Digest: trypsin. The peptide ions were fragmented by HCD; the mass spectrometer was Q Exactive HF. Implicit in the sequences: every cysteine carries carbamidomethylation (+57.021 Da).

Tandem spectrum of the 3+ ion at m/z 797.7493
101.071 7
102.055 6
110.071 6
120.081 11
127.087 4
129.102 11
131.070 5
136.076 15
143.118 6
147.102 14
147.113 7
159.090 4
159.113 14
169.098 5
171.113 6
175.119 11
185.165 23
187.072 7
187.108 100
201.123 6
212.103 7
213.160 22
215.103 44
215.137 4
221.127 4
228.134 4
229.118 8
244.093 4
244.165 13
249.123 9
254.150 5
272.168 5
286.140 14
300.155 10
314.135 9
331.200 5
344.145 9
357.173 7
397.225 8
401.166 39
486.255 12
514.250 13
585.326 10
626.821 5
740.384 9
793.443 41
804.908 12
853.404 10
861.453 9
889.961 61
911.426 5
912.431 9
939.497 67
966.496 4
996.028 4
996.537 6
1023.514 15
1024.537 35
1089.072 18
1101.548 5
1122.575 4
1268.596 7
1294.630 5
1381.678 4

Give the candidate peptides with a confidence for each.
DVEGIVGLEQVSSLGDGPPGGRPR
Match confidence: very high
Could also be: none found

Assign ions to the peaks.
a2 187.108
y19^2+ 939.497
y18^2+ 889.961
b2 215.103
y8 793.443
b4 401.166
internal-IV-CO 185.165
internal-IV 213.160
y22^2+ 1089.072
internal-VEG 286.140
b5 514.250
a5 486.255
y16^2+ 804.908
y1 175.119
internal-EGI 300.155
y17^2+ 861.453
y15^2+ 740.384
b3 344.145
internal-VE 229.118
y8^2+ 397.225
internal-EG 187.072
imm(Q) 101.071
internal-PGG 212.103
internal-SL 201.123
imm(E) 102.055
y20^2+ isotope 996.537
internal-GI 171.113
internal-GI-CO 143.118
y2 272.168
y13^2+ 626.821
y20^2+ 996.028
internal-QV 228.134
b11-NH3 1122.575

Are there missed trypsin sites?
No site was missed.